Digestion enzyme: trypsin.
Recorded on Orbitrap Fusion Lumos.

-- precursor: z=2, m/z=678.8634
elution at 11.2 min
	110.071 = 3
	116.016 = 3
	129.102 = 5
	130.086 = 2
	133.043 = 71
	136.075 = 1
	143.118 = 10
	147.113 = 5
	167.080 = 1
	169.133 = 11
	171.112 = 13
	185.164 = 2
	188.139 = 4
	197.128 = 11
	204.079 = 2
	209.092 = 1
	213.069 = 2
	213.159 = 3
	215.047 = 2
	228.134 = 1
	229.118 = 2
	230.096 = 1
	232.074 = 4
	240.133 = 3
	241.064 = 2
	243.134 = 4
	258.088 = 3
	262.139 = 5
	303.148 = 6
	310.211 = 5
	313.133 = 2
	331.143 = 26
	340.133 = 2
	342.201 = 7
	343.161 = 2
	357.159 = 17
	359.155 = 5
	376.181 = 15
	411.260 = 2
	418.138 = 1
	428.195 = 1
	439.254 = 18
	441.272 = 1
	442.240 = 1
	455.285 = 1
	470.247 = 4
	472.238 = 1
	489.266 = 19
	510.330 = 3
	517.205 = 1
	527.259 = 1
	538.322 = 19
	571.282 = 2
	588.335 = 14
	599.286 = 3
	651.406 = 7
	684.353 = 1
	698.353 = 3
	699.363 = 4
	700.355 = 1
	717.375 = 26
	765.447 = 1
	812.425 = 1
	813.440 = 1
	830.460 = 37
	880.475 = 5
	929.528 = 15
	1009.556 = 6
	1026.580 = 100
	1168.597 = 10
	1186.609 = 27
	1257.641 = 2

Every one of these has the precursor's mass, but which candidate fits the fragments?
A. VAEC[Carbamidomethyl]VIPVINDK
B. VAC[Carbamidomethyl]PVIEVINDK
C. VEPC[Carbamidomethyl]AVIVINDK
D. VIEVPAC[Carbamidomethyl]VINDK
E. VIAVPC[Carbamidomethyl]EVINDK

B, VAC[Carbamidomethyl]PVIEVINDK. Tally of matched b and y ions: 8 for A, 15 for B, 7 for C, 10 for D and 8 for E.

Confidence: confident, 99%
Labelled peaks: 1026.580: y9; 133.043: immonium C(cam); 830.460: y7; 1186.609: y10; 717.375: y6; 331.143: b3; 489.266: y4; 538.322: PVIEV internal; 439.254: PVIE internal; 357.159: C[Carbamidomethyl]PV internal; 929.528: y8; 376.181: y3; 588.335: y5; 171.112: b2; 169.133: PV-CO internal; 197.128: PV internal; 1168.597: y10-H2O; 143.118: a2; 651.406: PVIEVI internal; 342.201: VIE internal; 303.148: a3; 1009.556: y9-NH3; 310.211: PVI internal; 262.139: y2; 147.113: y1; 359.155: y3-NH3; 129.102: y1-H2O; 232.074: AC[Carbamidomethyl] internal; 243.134: IE internal; 699.363: y6-H2O; 213.159: VI internal; 258.088: C[Carbamidomethyl]P internal; 130.086: y1-NH3; 185.164: VI-CO internal; 1257.641: y11; 204.079: AC[Carbamidomethyl]-CO internal; 313.133: b3-H2O; 343.161: IND internal; 229.118: EV internal; 472.238: y4-NH3; 441.272: VIEV internal; 230.096: C[Carbamidomethyl]P-CO internal; 428.195: b4; 455.285: IEVI internal; 700.355: y6-NH3; 228.134: IN internal; 813.440: y7-NH3; 527.259: b5